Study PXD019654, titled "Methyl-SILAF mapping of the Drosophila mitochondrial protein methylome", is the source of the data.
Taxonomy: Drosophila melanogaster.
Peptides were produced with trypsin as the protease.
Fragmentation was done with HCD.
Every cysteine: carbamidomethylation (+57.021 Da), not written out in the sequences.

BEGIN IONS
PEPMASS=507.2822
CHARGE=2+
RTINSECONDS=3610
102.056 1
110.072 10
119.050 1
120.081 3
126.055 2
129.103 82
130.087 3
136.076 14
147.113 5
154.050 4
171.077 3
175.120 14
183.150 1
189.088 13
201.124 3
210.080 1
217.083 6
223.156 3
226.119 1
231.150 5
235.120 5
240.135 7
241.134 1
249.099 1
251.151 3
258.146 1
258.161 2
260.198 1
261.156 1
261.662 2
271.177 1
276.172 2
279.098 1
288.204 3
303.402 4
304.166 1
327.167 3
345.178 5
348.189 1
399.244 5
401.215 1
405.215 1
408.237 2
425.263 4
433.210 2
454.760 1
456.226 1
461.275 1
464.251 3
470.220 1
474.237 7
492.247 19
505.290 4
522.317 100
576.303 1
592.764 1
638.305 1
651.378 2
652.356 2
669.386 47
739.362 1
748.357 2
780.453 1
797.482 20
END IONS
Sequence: SEKFPHLR [0.99]
Precursor error: +4.4 ppm | Cleavages seen: 6 of 7 | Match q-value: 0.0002 | Order taken from the database: S1-E2
Assignments: 522.32 [y4]; 669.39 [y5]; 797.48 [y6]; 492.25 [b4]; 175.12 [y1]; 189.09 [a2]; 110.07 [imm H]; 474.24 [b4-H2O]; 240.14 [EK-H2O internal]; 217.08 [b2]; 235.12 [PH internal]; 399.24 [y6 2+]; 345.18 [b3]; 505.29 [y4-NH3]; 425.26 [y3]; 251.15 [HL internal]; 288.20 [y2]; 464.25 [a4]; 223.16 [HL-CO internal]; 120.08 [imm F]; 327.17 [b3-H2O]; 276.17 [KF internal]; 261.66 [y4 2+]; 408.24 [y3-NH3]; 652.36 [y5-NH3]; 102.06 [imm E]; 780.45 [y6-NH3]; 405.22 [EKF internal]; 258.15 [EK internal]; 454.76 [y7-H2O 2+]; 271.18 [y2-NH3]